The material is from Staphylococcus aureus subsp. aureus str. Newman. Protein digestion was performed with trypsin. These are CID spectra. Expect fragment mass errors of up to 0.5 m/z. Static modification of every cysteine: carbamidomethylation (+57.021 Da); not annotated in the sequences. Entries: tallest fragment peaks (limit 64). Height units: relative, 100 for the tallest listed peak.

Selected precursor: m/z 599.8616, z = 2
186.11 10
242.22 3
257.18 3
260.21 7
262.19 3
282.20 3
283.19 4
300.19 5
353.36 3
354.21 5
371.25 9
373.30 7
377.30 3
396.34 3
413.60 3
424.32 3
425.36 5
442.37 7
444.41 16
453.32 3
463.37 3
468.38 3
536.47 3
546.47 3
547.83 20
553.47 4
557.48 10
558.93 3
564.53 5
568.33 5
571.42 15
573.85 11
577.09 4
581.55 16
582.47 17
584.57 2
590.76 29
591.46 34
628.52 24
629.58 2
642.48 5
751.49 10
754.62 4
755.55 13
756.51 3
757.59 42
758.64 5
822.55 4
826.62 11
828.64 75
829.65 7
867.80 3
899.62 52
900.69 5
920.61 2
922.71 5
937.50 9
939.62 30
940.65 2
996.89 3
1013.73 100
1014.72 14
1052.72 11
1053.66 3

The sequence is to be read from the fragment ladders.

A precursor at m/z 599.8616 with charge 2+ means a neutral mass of 1197.709 Da.

y-ion ladder, read starting at the C-terminus, from H2O plus a proton (19.018):
y2 260.21: +241.19 = a gap consistent with K/Q + L/I
y3 373.30: +113.09 = L/I
y4 444.41: +71.11 = A
y5 557.48: +113.07 = L/I
y6 628.52: +71.04 = A
y7 757.59: +129.07 = E
y8 828.64: +71.05 = A
y9 899.62: +70.98 = A
y10 1013.73: +114.11 = N
Remaining mass between the last y ion and MH+: 184.99 = a gap consistent with A + N, or G + K/Q

b series (read from the N-terminus; start 1.007, a proton):
b2 186.11: +185.10 = a gap consistent with A + N, or G + K/Q
b3 300.19: +114.08 = N
b4 371.25: +71.06 = A
b5 442.37: +71.12 = A
b6 571.42: +129.05 = E
b7 642.48: +71.06 = A
b8 755.55: +113.07 = L/I
b9 826.62: +71.07 = A
b10 939.62: +113.00 = L/I
b11 1052.72: +113.10 = L/I
Taking water and the last b ion from MH+ leaves 127.99 = K/Q

Sequence with mass gaps: <gap 185.10>NAAEALALL(K/Q). I and L are not distinguished.

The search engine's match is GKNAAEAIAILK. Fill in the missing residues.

185.10 = GK (calculated 185.116)
Calculated mass 1197.708 Da; observed 1197.709 Da.

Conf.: 99%
Annotated peaks:
* 186.11 = b2
* 242.22 = y2-18
* 260.21 = y2
* 282.20 = b3-18
* 283.19 = b3-17
* 300.19 = b3
* 353.36 = b4-18
* 354.21 = b4-17
* 371.25 = b4
* 373.30 = y3
* 424.32 = b5-18
* 425.36 = b5-17
* 442.37 = b5
* 444.41 = y4
* 557.48 = y5
* 571.42 = b6
* 590.76 = p-18^2+
* 628.52 = y6
* 629.58 = y6 iso1
* 642.48 = b7
* 755.55 = b8
* 756.51 = b8 iso1
* 757.59 = y7
* 758.64 = y7 iso1
* 826.62 = b9
* 828.64 = y8
* 829.65 = y8 iso1
* 899.62 = y9
* 900.69 = y9 iso1
* 939.62 = b10
* 940.65 = b10 iso1
* 1013.73 = y10
* 1014.72 = y10 iso1
* 1052.72 = b11
* 1053.66 = b11 iso1